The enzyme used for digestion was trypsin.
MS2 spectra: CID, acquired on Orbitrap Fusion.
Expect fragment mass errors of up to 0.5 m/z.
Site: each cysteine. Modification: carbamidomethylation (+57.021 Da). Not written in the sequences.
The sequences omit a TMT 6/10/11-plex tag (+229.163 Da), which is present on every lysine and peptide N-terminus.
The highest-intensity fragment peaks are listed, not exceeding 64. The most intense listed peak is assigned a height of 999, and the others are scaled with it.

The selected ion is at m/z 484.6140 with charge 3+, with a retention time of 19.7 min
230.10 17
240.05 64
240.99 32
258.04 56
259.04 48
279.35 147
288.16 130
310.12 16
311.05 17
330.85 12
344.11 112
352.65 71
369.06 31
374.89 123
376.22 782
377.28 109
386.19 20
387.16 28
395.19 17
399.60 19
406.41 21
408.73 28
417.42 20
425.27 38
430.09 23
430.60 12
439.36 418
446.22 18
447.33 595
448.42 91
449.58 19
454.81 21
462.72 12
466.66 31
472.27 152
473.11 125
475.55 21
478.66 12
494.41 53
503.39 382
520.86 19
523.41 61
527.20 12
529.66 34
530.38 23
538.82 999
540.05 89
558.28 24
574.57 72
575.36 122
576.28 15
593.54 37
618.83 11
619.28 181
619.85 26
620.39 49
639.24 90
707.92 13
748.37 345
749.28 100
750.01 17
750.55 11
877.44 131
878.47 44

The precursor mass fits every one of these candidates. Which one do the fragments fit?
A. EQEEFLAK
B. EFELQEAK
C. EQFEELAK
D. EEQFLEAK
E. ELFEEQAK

Option E. The counts of b and y ions that match are 3 for A, 5 for B, 2 for C, 3 for D and 10 for E.

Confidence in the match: 0.99
Fragment assignments: 288.16 [y3++], 352.65 [y4++], 374.89 [b4++], 376.22 [y1], 377.28 [y1 M+1], 439.36 [b5++], 447.33 [y2], 448.42 [y2 M+1], 472.27 [b2], 503.39 [b6++], 538.82 [b7++], 558.28 [y3-NH3], 575.36 [y3], 576.28 [y3 M+1], 619.28 [b3], 748.37 [b4], 749.28 [b4 M+1], 877.44 [b5], 878.47 [b5 M+1]